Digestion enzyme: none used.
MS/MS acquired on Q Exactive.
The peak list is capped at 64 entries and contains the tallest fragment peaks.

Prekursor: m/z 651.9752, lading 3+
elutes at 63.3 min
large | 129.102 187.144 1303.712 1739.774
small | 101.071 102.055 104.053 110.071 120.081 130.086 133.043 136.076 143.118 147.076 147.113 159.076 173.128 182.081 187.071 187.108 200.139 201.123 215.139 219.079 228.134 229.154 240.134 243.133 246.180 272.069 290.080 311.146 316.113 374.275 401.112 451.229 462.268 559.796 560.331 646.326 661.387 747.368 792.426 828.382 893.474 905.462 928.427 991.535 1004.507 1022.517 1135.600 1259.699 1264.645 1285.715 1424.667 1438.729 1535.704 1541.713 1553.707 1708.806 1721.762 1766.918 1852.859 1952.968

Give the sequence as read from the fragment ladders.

The neutral mass is 1952.904 Da for the 3+ precursor at m/z 651.9752.

y series, read from the C-terminus, beginning at water plus a proton (19.018):
y1 147.113: +128.095 = K
y2 246.180: +99.067 = V
y3 374.275: +128.095 = K
y? 661.387: +287.112 = a gap that may be T + W (this step gives no order)
y? 792.426: +131.039 = M
y? 893.474: +101.048 = T
y? 1022.517: +129.043 = E
y? 1135.600: +113.083 = L/I
y? 1264.645: +129.045 = E
y? 1424.667: +160.022 = C(+57.02)
y? 1553.707: +129.040 = E
y? 1739.774: +186.067 = a gap that may be W, or A + D, or E + G (this step gives no order)
y? 1852.859: +113.085 = L/I
Taking the last y ion from MH+ leaves 101.05 = T

Combined: TL[gap 186.067]EC[Carbamidomethyl]ELETM[gap 287.112]KVK. These steps give only the mass of each gap. Read L as L or I.

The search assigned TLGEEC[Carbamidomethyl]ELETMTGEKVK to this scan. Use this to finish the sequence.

- GE: calculated 186.064, observed 186.067
- TGE: calculated 287.112, observed 287.112
The whole peptide comes to 1952.907 Da, against 1952.904 measured.

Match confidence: 0.99
Ions assigned: 102.06 = E immonium, 104.05 = M immonium, 129.10 = y1-H2O, 130.09 = y1-NH3, 133.04 = C(cam) immonium, 147.11 = y1, 159.08 = internal TG, 187.07 = internal GE, 187.14 = a2, 215.14 = b2, 229.15 = y2-NH3, 243.13 = internal EL, 246.18 = y2, 272.07 = internal EC[Carbamidomethyl]-H2O, 290.08 = internal EC[Carbamidomethyl], 316.11 = internal GEE, 374.28 = y3, 559.80 = y10-NH3++, 661.39 = y6, 792.43 = y7, 893.47 = y8, 1004.51 = y9-H2O, 1022.52 = y9, 1135.60 = y10, 1264.65 = y11, 1424.67 = y12, 1535.70 = y13-H2O, 1553.71 = y13, 1721.76 = y15-H2O, 1739.77 = y15, 1852.86 = y16